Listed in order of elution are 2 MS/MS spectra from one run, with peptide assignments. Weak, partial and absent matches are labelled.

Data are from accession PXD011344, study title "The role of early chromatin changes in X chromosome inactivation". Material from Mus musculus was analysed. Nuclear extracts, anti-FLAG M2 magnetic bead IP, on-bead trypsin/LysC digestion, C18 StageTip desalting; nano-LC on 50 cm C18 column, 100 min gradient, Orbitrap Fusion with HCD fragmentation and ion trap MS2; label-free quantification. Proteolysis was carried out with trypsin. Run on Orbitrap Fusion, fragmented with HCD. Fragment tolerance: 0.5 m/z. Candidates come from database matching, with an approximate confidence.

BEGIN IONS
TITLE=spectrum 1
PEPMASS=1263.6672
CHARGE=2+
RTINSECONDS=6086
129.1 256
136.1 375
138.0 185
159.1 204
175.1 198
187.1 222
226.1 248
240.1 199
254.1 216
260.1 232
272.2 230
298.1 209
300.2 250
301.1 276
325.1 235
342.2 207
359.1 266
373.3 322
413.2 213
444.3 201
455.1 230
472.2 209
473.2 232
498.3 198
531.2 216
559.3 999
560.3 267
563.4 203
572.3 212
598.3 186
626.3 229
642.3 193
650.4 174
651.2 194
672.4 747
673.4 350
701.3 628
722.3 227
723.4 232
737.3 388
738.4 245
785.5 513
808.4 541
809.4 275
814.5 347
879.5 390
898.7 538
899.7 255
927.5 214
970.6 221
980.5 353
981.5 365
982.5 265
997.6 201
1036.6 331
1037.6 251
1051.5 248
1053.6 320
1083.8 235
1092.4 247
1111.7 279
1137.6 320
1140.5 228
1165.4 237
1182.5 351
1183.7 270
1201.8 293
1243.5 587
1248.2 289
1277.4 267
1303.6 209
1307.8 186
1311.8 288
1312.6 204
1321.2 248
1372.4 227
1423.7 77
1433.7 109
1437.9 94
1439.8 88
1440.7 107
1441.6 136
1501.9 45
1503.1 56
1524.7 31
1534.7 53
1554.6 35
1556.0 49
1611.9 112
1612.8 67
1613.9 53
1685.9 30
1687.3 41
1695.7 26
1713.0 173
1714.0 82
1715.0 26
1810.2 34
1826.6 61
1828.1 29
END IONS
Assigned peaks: 129.1 = y1-H2O; 254.1 = b3-H2O; 260.1 = y2; 272.2 = b3; 325.1 = b4-H2O; 373.3 = y3; 559.3 = y5; 560.3 = y5 iso1; 650.4 = y12^2+; 672.4 = y6; 673.4 = y6 iso1; 701.3 = b7; 785.5 = y7; 814.5 = b8; 879.5 = b9-H2O; 898.7 = y8; 899.7 = y8 iso1; 997.6 = y9; 1051.5 = b11-H2O; 1083.8 = y21-H2O^2+; 1111.7 = y10; 1611.9 = y16-H2O; 1612.8 = y16-H2O iso1; 1713.0 = y17; 1714.0 = y17 iso1
Peptide: VATAQDDIT[-18.0106]GDGTTSNVLIIGELLK (toss-up) or VATAQDDITGD[-18.0106]GTTSNVLIIGELLK (long shot) or VATAQDDITGDGT[-18.0106]TSNVLIIGELLK (long shot) or VATAQDDITGDGTT[-18.0106]SNVLIIGELLK (long shot)
The peaks do not settle the modification site.
From protein: T-complex protein 1 subunit zeta (Cct6a, P80317)
Protein's organism: Mus musculus

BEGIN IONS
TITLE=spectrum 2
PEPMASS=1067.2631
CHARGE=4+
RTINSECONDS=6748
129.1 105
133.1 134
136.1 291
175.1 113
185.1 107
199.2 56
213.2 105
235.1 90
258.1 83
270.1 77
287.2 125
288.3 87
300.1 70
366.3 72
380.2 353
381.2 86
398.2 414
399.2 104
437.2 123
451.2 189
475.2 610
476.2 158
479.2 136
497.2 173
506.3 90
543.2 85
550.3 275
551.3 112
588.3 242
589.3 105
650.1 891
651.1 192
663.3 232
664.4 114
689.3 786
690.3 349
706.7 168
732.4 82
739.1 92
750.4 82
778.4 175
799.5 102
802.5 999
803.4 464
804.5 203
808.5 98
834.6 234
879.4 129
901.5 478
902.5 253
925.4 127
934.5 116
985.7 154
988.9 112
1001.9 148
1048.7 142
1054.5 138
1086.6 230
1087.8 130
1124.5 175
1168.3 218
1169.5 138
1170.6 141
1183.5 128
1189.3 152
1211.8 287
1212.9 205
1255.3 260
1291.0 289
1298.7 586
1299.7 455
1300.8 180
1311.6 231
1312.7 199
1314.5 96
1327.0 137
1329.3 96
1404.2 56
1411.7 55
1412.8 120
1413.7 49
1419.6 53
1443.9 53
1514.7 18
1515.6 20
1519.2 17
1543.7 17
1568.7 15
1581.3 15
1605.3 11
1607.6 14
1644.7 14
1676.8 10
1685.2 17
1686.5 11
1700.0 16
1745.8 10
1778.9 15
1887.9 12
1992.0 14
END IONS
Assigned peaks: 136.1 = imm(Y); 175.1 = y1; 199.2 = b2-H2O; 287.2 = y2-NH3; 380.2 = b3; 381.2 = b3 iso1; 475.2 = y4; 476.2 = y4 iso1; 479.2 = b4; 550.3 = b5; 551.3 = b5 iso1; 588.3 = y5; 589.3 = y5 iso1; 650.1 = y12^2+; 663.3 = b6; 664.4 = b6 iso1; 689.3 = y6; 690.3 = y6 iso1; 706.7 = y13^2+; 750.4 = a7 or y20^3+; 778.4 = b7; 802.5 = y7; 803.4 = y7 iso1; 901.5 = y8; 902.5 = y8 iso1; 925.4 = b8; 985.7 = y28^3+; 1054.5 = b9; 1086.6 = y10; 1087.8 = y10 iso1; 1124.5 = y20^2+; 1168.3 = y21^2+; 1183.5 = y11-H2O; 1211.8 = y22^2+; 1255.3 = y23^2+; 1291.0 = y24^2+; 1298.7 = y12; 1299.7 = y12 iso1; 1311.6 = b11; 1312.7 = b11 iso1; 1411.7 = y13
Peptide: LCYVALDFEQEMATAASSSSLEKSYELPDGQVITIGNER as its M+1 isotope (likely) or LCYVALDFEQ[+0.9840]EMATAASSSSLEKSYELPDGQVITIGNER (long shot)
A deamidated peptide is hard to tell from a heavier isotope of the unmodified one.